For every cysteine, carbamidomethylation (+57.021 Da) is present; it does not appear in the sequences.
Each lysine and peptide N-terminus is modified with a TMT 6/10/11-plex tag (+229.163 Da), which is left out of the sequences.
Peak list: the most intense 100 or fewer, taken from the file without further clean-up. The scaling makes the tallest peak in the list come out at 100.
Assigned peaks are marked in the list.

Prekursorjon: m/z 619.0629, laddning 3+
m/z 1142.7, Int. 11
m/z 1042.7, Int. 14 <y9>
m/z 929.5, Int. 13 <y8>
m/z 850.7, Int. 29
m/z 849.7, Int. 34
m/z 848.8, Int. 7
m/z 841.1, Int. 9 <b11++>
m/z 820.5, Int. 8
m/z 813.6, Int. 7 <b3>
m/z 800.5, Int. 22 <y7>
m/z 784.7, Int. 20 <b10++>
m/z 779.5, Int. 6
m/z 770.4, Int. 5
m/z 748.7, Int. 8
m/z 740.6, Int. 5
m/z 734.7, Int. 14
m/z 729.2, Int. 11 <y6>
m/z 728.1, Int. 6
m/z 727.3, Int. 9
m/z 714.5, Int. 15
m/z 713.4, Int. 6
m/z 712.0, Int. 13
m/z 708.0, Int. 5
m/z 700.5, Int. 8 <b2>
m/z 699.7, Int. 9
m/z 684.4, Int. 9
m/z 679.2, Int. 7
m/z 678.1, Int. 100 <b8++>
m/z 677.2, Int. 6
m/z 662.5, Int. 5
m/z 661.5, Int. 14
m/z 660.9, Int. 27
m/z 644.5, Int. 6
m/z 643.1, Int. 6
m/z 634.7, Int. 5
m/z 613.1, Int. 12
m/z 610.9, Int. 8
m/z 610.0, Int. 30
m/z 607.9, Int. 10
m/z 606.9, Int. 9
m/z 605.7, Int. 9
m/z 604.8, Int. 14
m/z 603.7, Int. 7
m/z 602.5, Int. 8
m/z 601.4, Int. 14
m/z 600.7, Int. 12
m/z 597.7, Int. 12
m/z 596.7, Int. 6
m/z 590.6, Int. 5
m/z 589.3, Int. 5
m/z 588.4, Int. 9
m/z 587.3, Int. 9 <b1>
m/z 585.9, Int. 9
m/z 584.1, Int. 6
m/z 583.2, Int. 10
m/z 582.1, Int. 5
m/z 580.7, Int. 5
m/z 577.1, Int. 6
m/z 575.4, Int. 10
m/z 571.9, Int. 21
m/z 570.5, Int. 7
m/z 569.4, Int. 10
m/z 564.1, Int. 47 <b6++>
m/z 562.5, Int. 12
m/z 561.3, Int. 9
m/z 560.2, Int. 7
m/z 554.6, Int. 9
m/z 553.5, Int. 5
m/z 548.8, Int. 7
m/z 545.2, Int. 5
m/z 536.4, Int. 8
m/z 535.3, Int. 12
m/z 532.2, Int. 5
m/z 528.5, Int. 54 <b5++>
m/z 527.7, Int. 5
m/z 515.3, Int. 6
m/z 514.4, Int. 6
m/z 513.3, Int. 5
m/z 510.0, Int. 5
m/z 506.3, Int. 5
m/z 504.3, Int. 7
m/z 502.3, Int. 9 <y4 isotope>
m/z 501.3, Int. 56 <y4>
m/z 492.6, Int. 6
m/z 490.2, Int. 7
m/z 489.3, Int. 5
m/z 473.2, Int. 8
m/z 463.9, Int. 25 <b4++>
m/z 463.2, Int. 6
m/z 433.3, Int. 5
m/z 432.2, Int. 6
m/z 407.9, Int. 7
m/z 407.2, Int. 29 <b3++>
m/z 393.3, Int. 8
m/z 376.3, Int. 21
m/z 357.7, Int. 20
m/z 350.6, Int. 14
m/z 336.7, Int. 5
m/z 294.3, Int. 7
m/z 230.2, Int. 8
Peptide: KLLLEALDVNIR (99%)
Mass error: -2.1 ppm | Explained intensity: 35% | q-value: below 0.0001 | Protein match: Gamma-butyrobetaine dioxygenase (Bbox1, Q9QZU7)

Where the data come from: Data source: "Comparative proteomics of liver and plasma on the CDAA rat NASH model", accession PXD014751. Taxon: Rattus norvegicus. Digestion was done with trypsin. MS/MS on Orbitrap Fusion Lumos, fragmentation by CID. Fragments were measured at unit resolution, so match them within 0.5 m/z.